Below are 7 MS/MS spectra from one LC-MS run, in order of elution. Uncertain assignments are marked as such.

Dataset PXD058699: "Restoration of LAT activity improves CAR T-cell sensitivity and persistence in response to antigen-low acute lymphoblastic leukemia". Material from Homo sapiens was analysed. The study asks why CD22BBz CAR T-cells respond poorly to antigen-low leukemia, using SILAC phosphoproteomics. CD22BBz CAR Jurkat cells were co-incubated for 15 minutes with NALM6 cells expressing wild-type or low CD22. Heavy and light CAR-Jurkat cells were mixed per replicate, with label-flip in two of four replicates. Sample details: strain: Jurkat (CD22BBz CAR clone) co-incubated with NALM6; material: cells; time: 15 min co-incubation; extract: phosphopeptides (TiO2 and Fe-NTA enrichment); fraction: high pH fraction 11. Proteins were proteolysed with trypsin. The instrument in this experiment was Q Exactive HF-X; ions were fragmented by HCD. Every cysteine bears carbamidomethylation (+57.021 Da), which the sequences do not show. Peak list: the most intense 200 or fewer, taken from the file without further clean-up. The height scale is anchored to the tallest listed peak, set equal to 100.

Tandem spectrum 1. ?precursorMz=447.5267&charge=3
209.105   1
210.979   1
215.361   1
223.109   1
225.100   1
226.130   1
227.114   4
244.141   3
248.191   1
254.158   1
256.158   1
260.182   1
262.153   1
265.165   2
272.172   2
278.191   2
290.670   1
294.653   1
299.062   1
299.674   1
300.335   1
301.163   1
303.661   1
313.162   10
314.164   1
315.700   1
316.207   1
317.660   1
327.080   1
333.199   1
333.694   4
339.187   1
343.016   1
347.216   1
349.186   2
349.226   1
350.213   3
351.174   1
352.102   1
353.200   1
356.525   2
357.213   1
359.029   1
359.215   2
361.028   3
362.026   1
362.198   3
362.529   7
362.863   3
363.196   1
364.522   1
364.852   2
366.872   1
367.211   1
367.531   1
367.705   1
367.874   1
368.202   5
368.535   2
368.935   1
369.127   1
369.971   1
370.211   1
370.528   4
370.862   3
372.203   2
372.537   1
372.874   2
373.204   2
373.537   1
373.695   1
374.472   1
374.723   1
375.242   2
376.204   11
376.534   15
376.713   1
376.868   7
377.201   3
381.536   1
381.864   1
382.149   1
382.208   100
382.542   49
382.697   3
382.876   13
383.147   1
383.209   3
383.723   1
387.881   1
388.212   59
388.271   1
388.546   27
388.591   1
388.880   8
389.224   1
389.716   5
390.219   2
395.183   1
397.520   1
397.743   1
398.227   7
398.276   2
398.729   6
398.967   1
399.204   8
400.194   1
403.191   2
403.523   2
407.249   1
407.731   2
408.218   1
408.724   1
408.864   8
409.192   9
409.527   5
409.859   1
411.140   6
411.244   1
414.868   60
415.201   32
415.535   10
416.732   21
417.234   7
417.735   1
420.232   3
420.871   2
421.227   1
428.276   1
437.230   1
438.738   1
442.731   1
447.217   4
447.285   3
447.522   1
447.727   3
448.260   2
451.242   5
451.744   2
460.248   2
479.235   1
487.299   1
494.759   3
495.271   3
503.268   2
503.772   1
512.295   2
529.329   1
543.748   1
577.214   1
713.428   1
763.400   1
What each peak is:
272.172: y_2
428.276: y_3
265.165: y_4++
333.694: y_5++
244.141: b_2
411.140: b_3
411.244: y_3-NH3
512.295: y_4-NH3
256.158: y_4-H2O++
368.202: y_6-H3PO4++
416.732: y_7-H3PO4++
226.130: b_2-H2O
227.114: b_2-NH3
313.162: b_3-H3PO4
577.214: b_5-H3PO4
383.147: a_3
414.868: precursor-H3PO4+++
314.164: b_3-H3PO4 13C
415.201: precursor-H3PO4+++ 13C
415.535: precursor-H3PO4+++ 13C2
417.234: y_7-H3PO4++ 13C
417.735: y_7-H3PO4++ 13C2
Ranking:
- SRS(+79.97)PS(+79.97)HTRPR (fairly high)
- S(+79.97)RSPS(+79.97)HTRPR (very low)
Mods: phosphorylation on S3 and phosphorylation on S5
Backbone bonds with an ion: 6 of 9
Neutral mass: 1339.558 Da

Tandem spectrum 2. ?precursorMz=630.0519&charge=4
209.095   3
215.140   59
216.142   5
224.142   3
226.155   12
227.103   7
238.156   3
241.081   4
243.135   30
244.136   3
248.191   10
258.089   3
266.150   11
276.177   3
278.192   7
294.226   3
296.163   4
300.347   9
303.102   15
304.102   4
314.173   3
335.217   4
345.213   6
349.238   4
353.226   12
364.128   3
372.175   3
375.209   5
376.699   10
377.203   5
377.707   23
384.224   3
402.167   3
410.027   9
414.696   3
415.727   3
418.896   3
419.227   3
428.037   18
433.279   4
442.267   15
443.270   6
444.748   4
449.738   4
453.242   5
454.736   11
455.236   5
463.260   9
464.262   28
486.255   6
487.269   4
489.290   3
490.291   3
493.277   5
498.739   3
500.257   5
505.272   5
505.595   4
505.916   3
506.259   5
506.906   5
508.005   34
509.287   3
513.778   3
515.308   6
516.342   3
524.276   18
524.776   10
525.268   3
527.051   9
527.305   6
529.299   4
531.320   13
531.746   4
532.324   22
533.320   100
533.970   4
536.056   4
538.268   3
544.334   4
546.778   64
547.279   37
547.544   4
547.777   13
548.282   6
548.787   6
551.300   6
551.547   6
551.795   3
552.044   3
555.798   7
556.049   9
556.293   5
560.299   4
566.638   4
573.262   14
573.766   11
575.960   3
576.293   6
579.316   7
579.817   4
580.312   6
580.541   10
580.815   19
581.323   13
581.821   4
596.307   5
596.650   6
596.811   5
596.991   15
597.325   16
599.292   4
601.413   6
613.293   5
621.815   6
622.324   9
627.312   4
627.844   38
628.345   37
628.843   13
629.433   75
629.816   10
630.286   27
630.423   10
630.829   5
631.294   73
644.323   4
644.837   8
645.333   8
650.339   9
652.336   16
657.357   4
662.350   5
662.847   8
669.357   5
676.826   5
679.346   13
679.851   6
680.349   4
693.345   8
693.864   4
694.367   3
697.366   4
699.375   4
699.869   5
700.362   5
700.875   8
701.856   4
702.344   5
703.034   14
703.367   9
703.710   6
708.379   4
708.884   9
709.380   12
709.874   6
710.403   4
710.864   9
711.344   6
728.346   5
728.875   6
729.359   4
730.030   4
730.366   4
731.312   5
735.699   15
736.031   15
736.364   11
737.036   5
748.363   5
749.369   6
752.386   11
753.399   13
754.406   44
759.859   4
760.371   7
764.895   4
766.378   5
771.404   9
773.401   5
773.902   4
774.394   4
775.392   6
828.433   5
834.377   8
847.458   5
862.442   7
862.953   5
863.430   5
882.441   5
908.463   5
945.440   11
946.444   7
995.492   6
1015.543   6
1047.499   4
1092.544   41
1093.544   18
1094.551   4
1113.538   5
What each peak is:
345.213: y_3
442.267: y_4
529.299: y_5
657.357: y_6
771.404: y_7
908.463: y_8
454.736: y_8++
995.492: y_9
1092.544: y_10
546.778: y_10++
596.307: y_11++
644.837: y_12++
728.346: y_13++
215.140: b_2
753.399: y_7-H2O
538.268: y_10-NH3++
679.346: y_13-H3PO4++
728.875: y_14-H3PO4++
945.440: b_9-H2O
296.163: internal PPT
364.128: internal VS(+79.97)P
384.224: internal TGPK
216.142: b_2 13C
443.270: y_4 13C
455.236: y_8++ 13C
547.279: y_10++ 13C
547.777: y_10++ 13C2
548.282: y_10++ 13C3
596.811: y_11++ 13C
645.333: y_12++ 13C
679.851: y_13-H3PO4++ 13C
680.349: y_13-H3PO4++ 13C2
946.444: b_9-H2O 13C
1093.544: y_10 13C
1094.551: y_10 13C2
Ranking:
- TLTGPKS(+79.97)PTVS(+79.97)PVPSHNQSPPTK (fairly high)
Mods: phosphorylation on S7 and phosphorylation on S11
Backbone bonds with an ion: 12 of 22
Neutral mass: 2516.178 Da

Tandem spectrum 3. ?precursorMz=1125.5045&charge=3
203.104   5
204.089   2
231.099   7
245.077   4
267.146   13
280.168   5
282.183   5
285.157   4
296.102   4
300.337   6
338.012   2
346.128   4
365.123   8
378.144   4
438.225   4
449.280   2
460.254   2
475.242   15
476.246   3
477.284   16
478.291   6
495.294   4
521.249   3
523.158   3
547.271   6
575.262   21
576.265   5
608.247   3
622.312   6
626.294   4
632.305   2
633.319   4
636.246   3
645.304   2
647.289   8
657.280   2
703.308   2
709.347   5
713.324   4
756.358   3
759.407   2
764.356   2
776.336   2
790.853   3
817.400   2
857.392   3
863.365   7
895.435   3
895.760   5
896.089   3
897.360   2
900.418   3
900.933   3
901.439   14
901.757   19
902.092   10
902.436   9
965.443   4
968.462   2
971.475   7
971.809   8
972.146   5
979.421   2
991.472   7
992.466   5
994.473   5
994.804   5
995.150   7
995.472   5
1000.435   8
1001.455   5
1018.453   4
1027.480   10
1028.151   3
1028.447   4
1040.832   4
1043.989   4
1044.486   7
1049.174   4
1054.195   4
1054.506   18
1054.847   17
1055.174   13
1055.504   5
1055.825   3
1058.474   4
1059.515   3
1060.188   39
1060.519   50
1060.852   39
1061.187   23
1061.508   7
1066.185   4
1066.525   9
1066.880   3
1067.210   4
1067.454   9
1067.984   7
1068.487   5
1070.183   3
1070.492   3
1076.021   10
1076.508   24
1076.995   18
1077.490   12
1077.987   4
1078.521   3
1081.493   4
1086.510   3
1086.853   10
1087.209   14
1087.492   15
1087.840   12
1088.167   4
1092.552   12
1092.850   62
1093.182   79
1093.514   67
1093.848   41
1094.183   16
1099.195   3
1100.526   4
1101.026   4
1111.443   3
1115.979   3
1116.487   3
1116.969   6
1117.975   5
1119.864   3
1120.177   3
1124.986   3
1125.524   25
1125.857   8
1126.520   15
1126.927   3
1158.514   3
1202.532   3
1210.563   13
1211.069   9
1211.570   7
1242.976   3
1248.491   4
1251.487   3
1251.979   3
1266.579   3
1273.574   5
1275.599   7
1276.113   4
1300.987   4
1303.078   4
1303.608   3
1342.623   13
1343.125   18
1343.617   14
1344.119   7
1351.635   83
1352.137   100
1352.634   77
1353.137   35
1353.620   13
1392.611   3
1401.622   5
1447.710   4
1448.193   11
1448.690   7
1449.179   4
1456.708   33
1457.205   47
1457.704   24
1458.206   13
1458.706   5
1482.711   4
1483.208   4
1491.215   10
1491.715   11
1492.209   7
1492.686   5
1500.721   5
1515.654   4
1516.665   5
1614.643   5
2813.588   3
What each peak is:
475.242: y_3
647.289: y_5
776.336: y_6
863.365: y_7
1000.435: y_8
1273.574: y_11
900.418: y_16++
1043.989: y_19++
1100.526: y_20++
1210.563: y_22++
1351.635: y_25++
1456.708: y_27++
971.475: y_27+++
296.102: b_2
1081.493: y_9-H2O
1342.623: y_25-H2O++
1447.710: y_27-H2O++
1448.193: y_27-NH3++
1491.215: y_28-H3PO4++
365.123: b_3-H3PO4
575.262: b_5-H3PO4
857.392: b_8-H3PO4
817.400: b_15-H3PO4++
1401.622: b_27-H3PO4++
1092.850: precursor-H3PO4+++
378.144: internal S(+79.97)PI
476.246: y_3 13C
576.265: b_5-H3PO4 13C
971.809: y_27+++ 13C
972.146: y_27+++ 13C2
1044.486: y_19++ 13C
1093.182: precursor-H3PO4+++ 13C
1093.514: precursor-H3PO4+++ 13C2
1093.848: precursor-H3PO4+++ 13C3
1101.026: y_20++ 13C
1211.069: y_22++ 13C
1211.570: y_22++ 13C2
1343.125: y_25-H2O++ 13C
1343.617: y_25-H2O++ 13C2
1344.119: y_25-H2O++ 13C3
1352.137: y_25++ 13C
1352.634: y_25++ 13C2
1353.137: y_25++ 13C3
1448.690: y_27-NH3++ 13C
1449.179: y_27-NH3++ 13C2
1457.205: y_27++ 13C
1457.704: y_27++ 13C2
1458.206: y_27++ 13C3
1491.715: y_28-H3PO4++ 13C
1492.209: y_28-H3PO4++ 13C2
Ranking:
- S(+79.97)KS(+79.97)PIPGQGYLGTERPSSVSSVHSEGDYHR (fairly high)
Mods: phosphorylation on S1 and phosphorylation on S3
Backbone bonds with an ion: 13 of 29
Neutral mass: 3373.492 Da

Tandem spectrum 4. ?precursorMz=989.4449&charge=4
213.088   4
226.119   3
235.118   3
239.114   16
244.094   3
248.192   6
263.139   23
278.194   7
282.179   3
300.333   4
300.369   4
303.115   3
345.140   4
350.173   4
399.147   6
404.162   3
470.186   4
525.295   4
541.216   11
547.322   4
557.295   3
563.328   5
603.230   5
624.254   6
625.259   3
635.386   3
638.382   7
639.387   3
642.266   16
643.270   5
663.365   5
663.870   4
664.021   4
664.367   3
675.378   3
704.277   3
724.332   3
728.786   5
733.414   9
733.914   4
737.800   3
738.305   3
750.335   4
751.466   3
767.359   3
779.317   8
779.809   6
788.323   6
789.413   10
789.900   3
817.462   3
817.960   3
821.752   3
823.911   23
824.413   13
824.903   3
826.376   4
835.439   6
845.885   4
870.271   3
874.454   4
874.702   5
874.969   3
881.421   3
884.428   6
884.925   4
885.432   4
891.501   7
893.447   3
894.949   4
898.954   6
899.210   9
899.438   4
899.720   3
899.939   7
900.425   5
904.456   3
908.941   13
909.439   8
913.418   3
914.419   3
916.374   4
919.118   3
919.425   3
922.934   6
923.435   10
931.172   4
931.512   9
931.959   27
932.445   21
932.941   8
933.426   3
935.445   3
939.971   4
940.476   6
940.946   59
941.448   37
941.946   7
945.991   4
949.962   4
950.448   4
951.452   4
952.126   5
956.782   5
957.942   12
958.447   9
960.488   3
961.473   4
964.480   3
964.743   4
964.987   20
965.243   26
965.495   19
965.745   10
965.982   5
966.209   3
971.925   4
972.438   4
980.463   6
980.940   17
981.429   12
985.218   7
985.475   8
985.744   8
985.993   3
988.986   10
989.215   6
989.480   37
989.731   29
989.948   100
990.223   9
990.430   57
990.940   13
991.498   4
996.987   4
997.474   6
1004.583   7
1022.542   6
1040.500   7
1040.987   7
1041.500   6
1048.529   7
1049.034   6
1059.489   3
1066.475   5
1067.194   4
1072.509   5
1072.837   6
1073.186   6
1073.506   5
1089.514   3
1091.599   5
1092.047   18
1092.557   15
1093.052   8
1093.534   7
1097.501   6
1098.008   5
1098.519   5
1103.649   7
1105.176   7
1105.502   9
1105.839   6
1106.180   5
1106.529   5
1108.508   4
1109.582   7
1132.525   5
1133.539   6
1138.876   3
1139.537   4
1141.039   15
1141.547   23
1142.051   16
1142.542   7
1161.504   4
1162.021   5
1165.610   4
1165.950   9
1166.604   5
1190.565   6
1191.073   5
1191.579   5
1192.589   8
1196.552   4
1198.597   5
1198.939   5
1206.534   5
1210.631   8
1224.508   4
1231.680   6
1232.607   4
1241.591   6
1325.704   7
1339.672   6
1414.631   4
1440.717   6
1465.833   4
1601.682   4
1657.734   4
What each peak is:
635.386: y_5
1091.599: y_9
1325.704: y_11
663.365: y_11++
996.987: y_17++
1040.500: y_18++
1097.501: y_19++
1141.039: y_20++
1190.565: y_21++
1105.176: y_30+++
239.114: b_2
399.147: b_3
470.186: b_4
541.216: b_5
642.266: b_6
737.800: b_14++
788.323: b_15++
991.498: y_18-H3PO4++
1048.529: y_19-H3PO4++
1092.047: y_20-H3PO4++
1132.525: y_20-NH3++
624.254: b_6-H2O
728.786: b_14-H2O++
779.317: b_15-H2O++
303.115: internal CAA
404.162: internal CAAT
603.230: internal PSSSED
625.259: b_6-H2O 13C
643.270: b_6 13C
663.870: y_11++ 13C
664.367: y_11++ 13C2
738.305: b_14++ 13C
1049.034: y_19-H3PO4++ 13C
1092.557: y_20-H3PO4++ 13C
1093.052: y_20-H3PO4++ 13C2
1098.008: y_19++ 13C
1098.519: y_19++ 13C2
1105.502: y_30+++ 13C
1105.839: y_30+++ 13C2
1106.180: y_30+++ 13C3
1141.547: y_20++ 13C
1142.051: y_20++ 13C2
1191.073: y_21++ 13C
1191.579: y_21++ 13C2
Ranking:
- THCAATPSSSEDTETVSNSSEGRAS(+79.97)PHDVLETIFVR (medium)
- THCAATPSSSEDTETVSNSS(+79.97)EGRASPHDVLETIFVR (very low)
Neutral mass: 3953.750 Da

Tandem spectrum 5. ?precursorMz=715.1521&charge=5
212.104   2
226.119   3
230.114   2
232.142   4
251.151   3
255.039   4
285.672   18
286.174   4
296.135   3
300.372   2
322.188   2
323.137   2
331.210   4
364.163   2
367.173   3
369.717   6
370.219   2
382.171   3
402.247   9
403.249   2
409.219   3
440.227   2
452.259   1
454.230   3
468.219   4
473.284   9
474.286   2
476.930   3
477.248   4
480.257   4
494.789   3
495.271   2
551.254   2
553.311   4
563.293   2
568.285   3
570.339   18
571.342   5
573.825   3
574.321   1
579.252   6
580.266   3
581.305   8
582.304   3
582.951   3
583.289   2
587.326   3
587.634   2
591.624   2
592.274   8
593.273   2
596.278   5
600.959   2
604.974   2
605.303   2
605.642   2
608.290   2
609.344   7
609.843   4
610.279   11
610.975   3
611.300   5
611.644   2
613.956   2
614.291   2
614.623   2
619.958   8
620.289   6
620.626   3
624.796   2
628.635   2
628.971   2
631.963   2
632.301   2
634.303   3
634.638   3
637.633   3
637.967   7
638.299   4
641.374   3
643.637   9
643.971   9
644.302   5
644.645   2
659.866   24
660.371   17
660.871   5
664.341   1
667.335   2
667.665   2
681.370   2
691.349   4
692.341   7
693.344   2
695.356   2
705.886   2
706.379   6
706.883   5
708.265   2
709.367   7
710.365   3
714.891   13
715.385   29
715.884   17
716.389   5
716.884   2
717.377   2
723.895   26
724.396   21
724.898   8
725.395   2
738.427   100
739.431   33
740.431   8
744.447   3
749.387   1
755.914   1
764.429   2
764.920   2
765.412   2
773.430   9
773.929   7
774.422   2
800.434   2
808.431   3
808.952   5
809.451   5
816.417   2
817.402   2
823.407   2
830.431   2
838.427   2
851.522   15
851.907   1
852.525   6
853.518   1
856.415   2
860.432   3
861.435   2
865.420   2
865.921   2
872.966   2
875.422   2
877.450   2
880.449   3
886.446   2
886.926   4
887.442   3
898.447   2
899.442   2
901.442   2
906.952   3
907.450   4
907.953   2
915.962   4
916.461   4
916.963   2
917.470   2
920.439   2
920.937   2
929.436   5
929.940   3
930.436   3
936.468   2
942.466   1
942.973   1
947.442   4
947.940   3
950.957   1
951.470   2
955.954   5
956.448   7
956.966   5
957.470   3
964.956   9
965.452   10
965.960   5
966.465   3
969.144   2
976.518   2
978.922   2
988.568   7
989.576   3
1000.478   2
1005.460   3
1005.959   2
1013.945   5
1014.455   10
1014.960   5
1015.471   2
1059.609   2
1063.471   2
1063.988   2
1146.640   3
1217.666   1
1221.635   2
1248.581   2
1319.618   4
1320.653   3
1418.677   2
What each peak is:
232.142: y_2
331.210: y_3
402.247: y_4
473.284: y_5
570.339: y_6
285.672: y_6++
641.374: y_7
738.427: y_8
369.717: y_8++
988.568: y_10
494.789: y_10++
1059.609: y_11
1146.640: y_12
573.825: y_12++
1217.666: y_13
609.344: y_13++
659.866: y_14++
723.895: y_15++
773.430: y_16++
808.952: y_17++
664.341: y_31^5
255.039: b_2
708.265: b_6
1013.945: b_17++
1063.471: b_18++
553.311: y_6-NH3
764.429: y_16-H2O++
764.920: y_16-NH3++
800.434: y_17-NH3++
382.171: b_4-H3PO4
610.279: b_6-H3PO4
976.518: b_9-H3PO4
929.436: b_16-H3PO4++
964.956: b_17-H3PO4++
212.104: internal QT-H2O
226.119: internal PQ
230.114: internal QT
251.151: internal HL
296.135: internal SAH
322.188: internal AHL
367.173: internal ASAH
409.219: internal SAHL
454.230: internal PQLD
286.174: y_6++ 13C
370.219: y_8++ 13C
403.249: y_4 13C
474.286: y_5 13C
571.342: y_6 13C
609.843: y_13++ 13C
660.371: y_14++ 13C
660.871: y_14++ 13C2
724.396: y_15++ 13C
724.898: y_15++ 13C2
725.395: y_15++ 13C3
739.431: y_8 13C
740.431: y_8 13C2
773.929: y_16++ 13C
809.451: y_17++ 13C
929.940: b_16-H3PO4++ 13C
930.436: b_16-H3PO4++ 13C2
965.452: b_17-H3PO4++ 13C
965.960: b_17-H3PO4++ 13C2
966.465: b_17-H3PO4++ 13C3
989.576: y_10 13C
1014.455: b_17++ 13C
1014.960: b_17++ 13C2
1015.471: b_17++ 13C3
Ranking:
- SS(+79.97)PQLDPLRKS(+79.97)PTMEQAVQTASAHLPAPAAVGR (low)
- S(+79.97)SPQLDPLRKS(+79.97)PTMEQAVQTASAHLPAPAAVGR (very low)
- SS(+79.97)PQLDPLRKSPT(+79.97)MEQAVQTASAHLPAPAAVGR (very low)
Neutral mass: 3570.724 Da

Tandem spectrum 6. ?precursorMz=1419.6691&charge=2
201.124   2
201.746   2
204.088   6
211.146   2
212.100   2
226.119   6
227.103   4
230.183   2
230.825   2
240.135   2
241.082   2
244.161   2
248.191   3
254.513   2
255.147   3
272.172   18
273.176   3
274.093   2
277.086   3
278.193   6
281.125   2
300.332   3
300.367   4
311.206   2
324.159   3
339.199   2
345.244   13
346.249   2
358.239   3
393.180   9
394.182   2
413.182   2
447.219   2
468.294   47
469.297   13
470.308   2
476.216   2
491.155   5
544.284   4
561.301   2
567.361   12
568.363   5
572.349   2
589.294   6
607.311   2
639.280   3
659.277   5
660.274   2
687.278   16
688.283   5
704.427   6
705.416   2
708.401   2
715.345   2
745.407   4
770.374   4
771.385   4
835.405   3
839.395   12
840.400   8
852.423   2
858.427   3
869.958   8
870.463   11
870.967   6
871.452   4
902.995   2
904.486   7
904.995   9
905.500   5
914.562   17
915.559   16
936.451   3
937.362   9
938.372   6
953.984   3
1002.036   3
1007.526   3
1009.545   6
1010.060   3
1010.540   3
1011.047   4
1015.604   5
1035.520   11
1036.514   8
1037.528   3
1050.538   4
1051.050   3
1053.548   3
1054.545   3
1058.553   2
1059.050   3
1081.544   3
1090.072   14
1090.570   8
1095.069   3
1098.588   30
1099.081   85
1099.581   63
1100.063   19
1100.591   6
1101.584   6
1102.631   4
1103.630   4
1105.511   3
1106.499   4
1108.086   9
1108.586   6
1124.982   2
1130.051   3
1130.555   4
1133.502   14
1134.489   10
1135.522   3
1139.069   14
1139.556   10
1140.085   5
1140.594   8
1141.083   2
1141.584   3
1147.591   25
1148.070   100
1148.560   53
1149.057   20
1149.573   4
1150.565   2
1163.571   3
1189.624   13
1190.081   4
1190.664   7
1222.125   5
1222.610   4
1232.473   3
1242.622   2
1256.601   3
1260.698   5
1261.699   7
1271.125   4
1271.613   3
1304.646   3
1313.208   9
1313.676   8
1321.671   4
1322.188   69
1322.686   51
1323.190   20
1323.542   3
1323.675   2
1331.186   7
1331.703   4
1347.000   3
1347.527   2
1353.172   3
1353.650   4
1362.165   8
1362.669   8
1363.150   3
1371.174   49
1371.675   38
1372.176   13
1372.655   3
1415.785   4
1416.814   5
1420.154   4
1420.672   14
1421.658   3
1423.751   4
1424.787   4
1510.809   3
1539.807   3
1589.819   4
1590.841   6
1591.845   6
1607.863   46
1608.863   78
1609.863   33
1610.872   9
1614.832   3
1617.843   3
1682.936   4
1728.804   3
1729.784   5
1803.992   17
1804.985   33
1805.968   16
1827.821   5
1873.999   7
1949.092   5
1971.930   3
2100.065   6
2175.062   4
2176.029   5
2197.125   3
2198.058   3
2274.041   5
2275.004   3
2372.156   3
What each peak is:
272.172: y_2
468.294: y_4
567.361: y_5
704.427: y_6
914.562: y_8
1015.604: y_9
1102.631: y_10
1260.698: y_12
1423.751: y_13
1510.809: y_14
1607.863: y_15
1803.992: y_17
1363.150: y_24++
255.147: y_2-NH3
1589.819: y_15-H2O
1590.841: y_15-NH3
1098.588: y_21-H3PO4++
1139.069: y_21-NH3++
1271.125: y_23-NH3++
447.219: b_4-H3PO4
544.284: b_5-H3PO4
770.374: b_7-H3PO4
937.362: b_8-H3PO4
1133.502: b_10-H3PO4
324.159: internal PPE
491.155: internal PPES(+79.97)
687.278: internal PPES(+79.97)PV
273.176: y_2 13C
469.297: y_4 13C
568.363: y_5 13C
688.283: internal PPES(+79.97)PV 13C
915.559: y_8 13C
938.372: b_8-H3PO4 13C
1103.630: y_10 13C
1261.699: y_12 13C
1591.845: y_15-NH3 13C
1608.863: y_15 13C
1609.863: y_15 13C2
1610.872: y_15 13C3
1804.985: y_17 13C
Ranking:
- IS(+79.97)YTPPES(+79.97)PVPSYASSTPLHVPVPR (low)
- ISYT(+79.97)PPES(+79.97)PVPSYASSTPLHVPVPR (low)
Neutral mass: 2837.324 Da

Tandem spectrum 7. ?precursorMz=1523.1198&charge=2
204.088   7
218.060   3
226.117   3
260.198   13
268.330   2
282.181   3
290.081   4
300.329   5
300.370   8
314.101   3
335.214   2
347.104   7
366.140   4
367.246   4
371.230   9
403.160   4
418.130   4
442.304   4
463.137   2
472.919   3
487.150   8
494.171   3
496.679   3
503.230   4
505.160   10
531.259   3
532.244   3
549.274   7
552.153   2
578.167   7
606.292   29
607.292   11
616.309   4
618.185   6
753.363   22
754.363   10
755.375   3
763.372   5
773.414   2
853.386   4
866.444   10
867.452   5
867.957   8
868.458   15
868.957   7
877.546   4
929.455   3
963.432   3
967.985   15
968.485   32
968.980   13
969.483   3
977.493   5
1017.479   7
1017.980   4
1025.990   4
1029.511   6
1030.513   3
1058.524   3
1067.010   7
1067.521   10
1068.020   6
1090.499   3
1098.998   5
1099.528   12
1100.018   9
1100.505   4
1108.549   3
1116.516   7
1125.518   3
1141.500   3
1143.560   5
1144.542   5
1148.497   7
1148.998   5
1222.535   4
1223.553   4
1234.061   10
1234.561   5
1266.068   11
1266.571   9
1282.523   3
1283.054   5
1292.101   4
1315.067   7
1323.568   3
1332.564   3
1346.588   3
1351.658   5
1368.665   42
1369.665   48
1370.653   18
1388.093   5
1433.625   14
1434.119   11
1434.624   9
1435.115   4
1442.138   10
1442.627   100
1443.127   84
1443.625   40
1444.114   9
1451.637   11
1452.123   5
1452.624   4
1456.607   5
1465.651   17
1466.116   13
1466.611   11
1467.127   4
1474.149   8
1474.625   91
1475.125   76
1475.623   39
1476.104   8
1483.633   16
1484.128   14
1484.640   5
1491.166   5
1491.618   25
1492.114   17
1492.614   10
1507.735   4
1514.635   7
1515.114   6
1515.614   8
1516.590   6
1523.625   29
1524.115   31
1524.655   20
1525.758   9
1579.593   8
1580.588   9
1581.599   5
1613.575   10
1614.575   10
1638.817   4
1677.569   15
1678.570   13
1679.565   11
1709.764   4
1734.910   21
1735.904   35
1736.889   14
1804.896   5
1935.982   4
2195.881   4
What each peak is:
260.198: y_2
549.274: y_4
606.292: y_5
753.363: y_6
866.444: y_7
1029.511: y_8
1143.560: y_9
1368.665: y_11
1734.910: y_14
867.957: y_14++
418.130: b_3
505.160: b_4
1677.569: b_13
371.230: y_3-H2O
531.259: y_4-H2O
532.244: y_4-NH3
1507.735: y_12-NH3
967.985: y_16-H3PO4++
487.150: b_4-H2O
618.185: b_5-H2O
1579.593: b_13-H3PO4
1613.575: b_13-CH4SO
347.104: internal GCE
367.246: internal PLR
494.171: internal FGCE
503.230: internal PQNY
616.309: internal PQNYL
607.292: y_5 13C
754.363: y_6 13C
867.452: y_7 13C
868.458: y_14++ 13C
868.957: y_14++ 13C2
968.485: y_16-H3PO4++ 13C
968.980: y_16-H3PO4++ 13C2
969.483: y_16-H3PO4++ 13C3
1030.513: y_8 13C
1369.665: y_11 13C
1580.588: b_13-H3PO4 13C
1581.599: b_13-H3PO4 13C2
1614.575: b_13-CH4SO 13C
1678.570: b_13 13C
1679.565: b_13 13C2
1735.904: y_14 13C
Ranking:
- (+42.01)-MEDSMDM(+15.99)DMS(+79.97)PLRPQNYLFGCELK (fairly high)
- (+42.01)-MEDSM(+15.99)DMDMS(+79.97)PLRPQNYLFGCELK (very low)
Mods: acetylation on the N-terminus, oxidation on M7 and phosphorylation on S10
Backbone bonds with an ion: 11 of 23
Neutral mass: 3044.225 Da